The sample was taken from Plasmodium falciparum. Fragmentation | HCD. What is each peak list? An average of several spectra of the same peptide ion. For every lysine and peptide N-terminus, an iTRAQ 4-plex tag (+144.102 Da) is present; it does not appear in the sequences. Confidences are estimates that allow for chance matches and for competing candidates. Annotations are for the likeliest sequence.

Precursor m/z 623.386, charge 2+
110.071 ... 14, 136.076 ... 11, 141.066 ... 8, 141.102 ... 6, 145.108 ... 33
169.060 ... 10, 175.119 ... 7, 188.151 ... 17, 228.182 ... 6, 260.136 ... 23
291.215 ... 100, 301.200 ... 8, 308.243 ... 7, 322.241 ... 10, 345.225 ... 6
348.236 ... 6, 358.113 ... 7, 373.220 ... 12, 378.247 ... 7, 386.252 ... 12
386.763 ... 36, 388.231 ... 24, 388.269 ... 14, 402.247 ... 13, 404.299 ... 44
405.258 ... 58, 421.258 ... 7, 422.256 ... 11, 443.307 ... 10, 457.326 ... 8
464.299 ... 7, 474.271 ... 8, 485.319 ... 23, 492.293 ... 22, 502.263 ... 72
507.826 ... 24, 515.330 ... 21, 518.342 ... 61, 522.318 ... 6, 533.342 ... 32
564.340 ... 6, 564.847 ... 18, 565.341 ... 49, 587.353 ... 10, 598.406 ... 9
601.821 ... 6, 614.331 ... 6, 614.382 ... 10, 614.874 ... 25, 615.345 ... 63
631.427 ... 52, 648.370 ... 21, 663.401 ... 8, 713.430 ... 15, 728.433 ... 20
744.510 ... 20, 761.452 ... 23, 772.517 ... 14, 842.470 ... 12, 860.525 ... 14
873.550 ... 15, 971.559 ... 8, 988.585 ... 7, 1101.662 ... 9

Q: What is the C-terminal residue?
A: Lysine (K)

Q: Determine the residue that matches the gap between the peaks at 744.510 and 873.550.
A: The gap comes to 129.040. The residue that fits is glutamate (E), residue mass 129.043.

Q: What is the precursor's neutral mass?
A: First m/z − 1.00728, then × 2: 1244.757 Da.

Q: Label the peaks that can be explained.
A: 291.22 y1 | 405.26 y2 | 518.34 y3 | 631.43 y4 | 744.51 y5 | 873.55 y6 | 260.14 b1 | 373.22 b2 | 502.26 b3 | 615.35 b4 | 728.43 b5 | 388.23 y2-NH3 | 345.23 a2 | 474.27 a3 | 587.35 a4 | 614.38 precursor-H2O++ | 614.87 precursor-NH3++ | 145.11 intact tag

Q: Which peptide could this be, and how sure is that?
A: {"DIELLINK": "99%"}

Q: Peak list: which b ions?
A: b1, b2, b3, b4 and b5.

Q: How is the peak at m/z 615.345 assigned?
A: Assignment for m/z 615.345: b4, i.e. the first 4 residues (DIEL), charge 1+.

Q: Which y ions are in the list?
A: y1, y2, y3, y4, y5 and y6.